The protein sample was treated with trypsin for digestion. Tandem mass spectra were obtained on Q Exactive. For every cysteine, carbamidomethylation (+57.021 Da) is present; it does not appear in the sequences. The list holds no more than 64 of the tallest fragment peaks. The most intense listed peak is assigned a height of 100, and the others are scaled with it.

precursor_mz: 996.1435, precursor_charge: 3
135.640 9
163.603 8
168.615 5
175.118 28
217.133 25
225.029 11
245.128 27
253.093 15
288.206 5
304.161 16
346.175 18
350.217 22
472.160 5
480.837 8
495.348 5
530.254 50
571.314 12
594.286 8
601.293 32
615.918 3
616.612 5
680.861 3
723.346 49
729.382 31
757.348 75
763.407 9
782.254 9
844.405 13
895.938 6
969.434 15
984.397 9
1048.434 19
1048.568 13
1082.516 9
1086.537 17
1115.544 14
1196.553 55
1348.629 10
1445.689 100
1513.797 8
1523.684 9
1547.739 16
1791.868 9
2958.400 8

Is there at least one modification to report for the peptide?
No reportable modification.

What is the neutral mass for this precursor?
From (m/z − 1.00728) × 3 we get 2985.409 Da.

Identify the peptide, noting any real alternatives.
VLHDEYPDLNPFTPFDEIDKAPEER [99%]

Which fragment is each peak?
y12 (1445.689), b6 (757.348), b10 (1196.553), y4 (530.254), y12++ (723.346), y5 (601.293), y6 (729.382), y1 (175.118), internal-PF (245.128), internal-PF-CO (217.133), b3 (350.217), internal-PFT (346.175), y9 (1086.537), y2 (304.161), internal-HD (253.093), b8 (969.434), y19++ (1115.544), y7 (844.405), y11 (1348.629), b9 (1082.516), b5 (594.286), y15++ (895.938)

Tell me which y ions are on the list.
y1, y2, y4, y5, y6, y7, y9, y11, y12, y15 and y19.

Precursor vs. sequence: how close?
The computed m/z is 996.1417; the error is therefore +1.8 ppm.

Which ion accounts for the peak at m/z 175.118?
m/z 175.118 = y1; the last residue (R), charge 1+.